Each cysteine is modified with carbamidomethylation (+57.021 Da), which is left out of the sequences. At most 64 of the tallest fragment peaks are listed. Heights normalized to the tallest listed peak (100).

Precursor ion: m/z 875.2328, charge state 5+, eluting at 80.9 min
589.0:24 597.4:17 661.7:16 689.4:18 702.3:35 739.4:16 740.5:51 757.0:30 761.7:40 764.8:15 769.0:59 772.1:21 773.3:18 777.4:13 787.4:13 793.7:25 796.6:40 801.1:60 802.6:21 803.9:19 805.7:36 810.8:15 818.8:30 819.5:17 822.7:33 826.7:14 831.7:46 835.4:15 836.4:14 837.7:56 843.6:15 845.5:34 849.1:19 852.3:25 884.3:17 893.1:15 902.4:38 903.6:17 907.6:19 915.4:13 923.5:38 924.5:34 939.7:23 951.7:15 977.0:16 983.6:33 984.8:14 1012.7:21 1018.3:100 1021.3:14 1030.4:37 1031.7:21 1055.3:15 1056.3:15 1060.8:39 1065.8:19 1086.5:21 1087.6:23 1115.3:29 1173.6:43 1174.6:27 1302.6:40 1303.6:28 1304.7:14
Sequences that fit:
#1 DRMVAEAEKYKAEDEAESGRIQAKNHLESYAYSLRNSL, probability 99%
Modifications: none
Molecular formula: C186H295N55O65S
Calculated monoisotopic mass: 4371.1190 Da
Bonds covered: 11 of 37
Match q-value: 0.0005
From protein: Probable heat shock protein ssa2 (ssa2, O59855)
Species: Schizosaccharomyces pombe
Assigned peaks:
1173.6  y10+
1302.6  y11+
1060.8  y28+++
923.5  y8+
902.4  b8+
1030.4  b9+
702.3  b6+
983.6  b17++
1174.6  y10+ M+1
852.3  y7+
1086.5  y9+
689.4  y6+
597.4  b10++
903.6  b8+ M+1
835.4  y7-NH3+

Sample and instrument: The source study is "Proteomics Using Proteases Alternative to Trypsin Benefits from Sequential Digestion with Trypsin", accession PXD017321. The specimen is from Schizosaccharomyces pombe OY26. Recorded with CID fragmentation (instrument: LTQ Orbitrap Elite). Fragment masses are of low resolution, good to about 0.5 m/z.